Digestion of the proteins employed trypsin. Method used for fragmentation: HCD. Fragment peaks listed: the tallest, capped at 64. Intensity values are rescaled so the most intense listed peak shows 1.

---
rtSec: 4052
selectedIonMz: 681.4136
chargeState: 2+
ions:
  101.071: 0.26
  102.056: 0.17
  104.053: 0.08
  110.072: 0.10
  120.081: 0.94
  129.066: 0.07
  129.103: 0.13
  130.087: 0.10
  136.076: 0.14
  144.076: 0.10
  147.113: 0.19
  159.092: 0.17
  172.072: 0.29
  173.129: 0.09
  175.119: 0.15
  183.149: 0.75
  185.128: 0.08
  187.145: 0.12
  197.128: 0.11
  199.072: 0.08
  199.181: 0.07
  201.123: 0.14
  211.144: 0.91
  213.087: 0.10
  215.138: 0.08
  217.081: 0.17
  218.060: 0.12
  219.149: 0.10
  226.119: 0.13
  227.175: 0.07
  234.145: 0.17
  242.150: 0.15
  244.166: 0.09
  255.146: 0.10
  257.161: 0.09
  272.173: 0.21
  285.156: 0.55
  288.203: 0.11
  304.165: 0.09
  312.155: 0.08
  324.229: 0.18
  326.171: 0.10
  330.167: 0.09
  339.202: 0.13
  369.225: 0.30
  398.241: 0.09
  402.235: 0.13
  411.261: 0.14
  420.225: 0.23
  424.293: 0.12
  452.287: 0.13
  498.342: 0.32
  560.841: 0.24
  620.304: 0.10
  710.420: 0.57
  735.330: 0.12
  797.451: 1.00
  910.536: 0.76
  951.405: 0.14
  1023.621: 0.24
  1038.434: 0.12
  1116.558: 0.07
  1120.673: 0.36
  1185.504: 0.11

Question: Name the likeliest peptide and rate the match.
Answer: AGLPLISPDLIPR [99%]

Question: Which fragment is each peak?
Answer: 175.119 = y1; 272.173 = y2; 498.342 = y4; 710.420 = y6; 797.451 = y7; 910.536 = y8; 1023.621 = y9; 1120.673 = y10; 560.841 = y10++; 129.066 = b2; 242.150 = b3; 339.202 = b4; 452.287 = b5; 255.146 = y2-NH3; 101.071 = a2; 424.293 = a5; 324.229 = int LPL; 326.171 = int PDL; 411.261 = int PLIS
Likely interfering peptide: NGLISEIQFSSEDAEWSK/3 at m/z 680.66, with 147.113 = y1; 172.072 = b2; 234.145 = y2; 285.156 = b3; 398.241 = b4; 420.225 = y3; 620.304 = y5; 735.330 = y6; 951.405 = y8; 1038.434 = y9; 1185.504 = y10